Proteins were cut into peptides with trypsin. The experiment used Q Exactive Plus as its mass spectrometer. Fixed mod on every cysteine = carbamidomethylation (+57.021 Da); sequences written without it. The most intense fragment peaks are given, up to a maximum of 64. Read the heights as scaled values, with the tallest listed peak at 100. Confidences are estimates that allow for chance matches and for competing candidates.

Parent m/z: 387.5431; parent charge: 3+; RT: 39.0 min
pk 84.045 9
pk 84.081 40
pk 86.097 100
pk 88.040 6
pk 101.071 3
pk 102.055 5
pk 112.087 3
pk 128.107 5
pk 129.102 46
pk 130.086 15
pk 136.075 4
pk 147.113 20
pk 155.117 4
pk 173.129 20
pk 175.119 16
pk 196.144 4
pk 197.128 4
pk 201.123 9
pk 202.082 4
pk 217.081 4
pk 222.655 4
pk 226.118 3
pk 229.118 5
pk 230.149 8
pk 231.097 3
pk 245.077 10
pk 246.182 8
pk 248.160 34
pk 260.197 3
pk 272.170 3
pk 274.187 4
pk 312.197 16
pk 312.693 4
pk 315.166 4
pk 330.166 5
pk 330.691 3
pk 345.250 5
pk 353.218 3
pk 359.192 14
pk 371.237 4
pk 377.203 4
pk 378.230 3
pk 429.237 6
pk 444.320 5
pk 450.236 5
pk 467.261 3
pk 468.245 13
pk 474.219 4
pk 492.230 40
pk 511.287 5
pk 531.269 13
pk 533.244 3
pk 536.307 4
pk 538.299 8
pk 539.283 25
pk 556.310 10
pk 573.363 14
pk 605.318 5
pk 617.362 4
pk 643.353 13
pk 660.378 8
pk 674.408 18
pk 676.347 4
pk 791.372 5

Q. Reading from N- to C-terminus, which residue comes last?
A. Lysine, written K.

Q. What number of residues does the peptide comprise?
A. The peptide is 10 residues long.

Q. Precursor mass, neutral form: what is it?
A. That works out to 1159.607 Da: (m/z − 1.00728) × 3.

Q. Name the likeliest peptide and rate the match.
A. QLKDAIDETK [99%]

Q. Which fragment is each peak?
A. 86.097 -> immonium L/I; 129.102 -> y1-H2O; 84.081 -> immonium K-NH3; 492.230 -> y4; 248.160 -> y2; 539.283 -> b5-NH3; 147.113 -> y1; 130.086 -> y1-NH3; 359.192 -> y3-H2O; 468.245 -> b4-NH3; 556.310 -> b5; 245.077 -> internal DE; 201.123 -> internal ID-CO; 84.045 -> immonium E-H2O; 538.299 -> b5-H2O; 230.149 -> y2-H2O; 88.040 -> immonium D; 330.166 -> y6-NH3++; 605.318 -> y5; 229.118 -> internal ID; 102.055 -> immonium E; 791.372 -> y7; 217.081 -> internal DE-CO; 474.219 -> y4-H2O; 315.166 -> internal KDA; 676.347 -> y6; 377.203 -> y3; 231.097 -> internal ET; 101.071 -> a1; 353.218 -> b3-NH3; 467.261 -> b4-H2O

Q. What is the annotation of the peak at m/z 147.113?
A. Identity of m/z 147.113: y1 - the last residue (K), charge 1+.

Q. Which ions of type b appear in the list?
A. b5.

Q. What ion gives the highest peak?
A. m/z 86.097 is immonium L/I: the immonium ion of leucine or isoleucine.

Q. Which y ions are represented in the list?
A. y1, y2, y3, y4, y5, y6 and y7.